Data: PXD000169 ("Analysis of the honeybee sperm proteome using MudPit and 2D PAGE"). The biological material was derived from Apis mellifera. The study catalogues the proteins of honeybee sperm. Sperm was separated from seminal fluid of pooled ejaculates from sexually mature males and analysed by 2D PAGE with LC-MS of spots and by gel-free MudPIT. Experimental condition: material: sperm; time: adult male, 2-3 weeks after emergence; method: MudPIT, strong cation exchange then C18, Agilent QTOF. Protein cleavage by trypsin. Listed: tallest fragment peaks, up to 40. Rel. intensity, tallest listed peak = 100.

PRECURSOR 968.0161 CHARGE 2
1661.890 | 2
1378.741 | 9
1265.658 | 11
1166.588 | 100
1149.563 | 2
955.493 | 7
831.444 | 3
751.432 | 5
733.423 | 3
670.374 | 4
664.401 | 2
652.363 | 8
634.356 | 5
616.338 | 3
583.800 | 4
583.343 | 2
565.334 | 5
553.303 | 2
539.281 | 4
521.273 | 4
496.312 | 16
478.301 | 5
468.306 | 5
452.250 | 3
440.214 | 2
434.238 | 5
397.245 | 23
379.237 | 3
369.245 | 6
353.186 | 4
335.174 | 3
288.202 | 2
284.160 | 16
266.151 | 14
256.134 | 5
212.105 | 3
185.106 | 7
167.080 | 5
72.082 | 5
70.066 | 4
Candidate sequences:
1. SSVPSVLVPNPNQAQELR | 90%
Elemental formula: C83H139N25O28; Intensity explained: 77%; Backbone bonds with an ion: 7 of 17; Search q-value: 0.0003; Protein match: Enolase (102655754, A0A7M7LR35); Residues: 33-50; Taxon: Apis mellifera
Assignments:
288.20  y2
616.34  y5
955.49  y8
1166.59  y10
583.80  y10^2
1265.66  y11
1378.74  y12
1661.89  y15
831.44  y15^2
670.37  b7
1149.56  y10-NH3
440.21  b5-H2O
539.28  b6-H2O
652.36  b7-H2O
751.43  b8-H2O
212.11  int(PN)
266.15  int(SVP-H2O)
284.16  int(SVP)
397.25  int(PSVL)
496.31  int(PSVLV)
70.07  P immonium
72.08  V immonium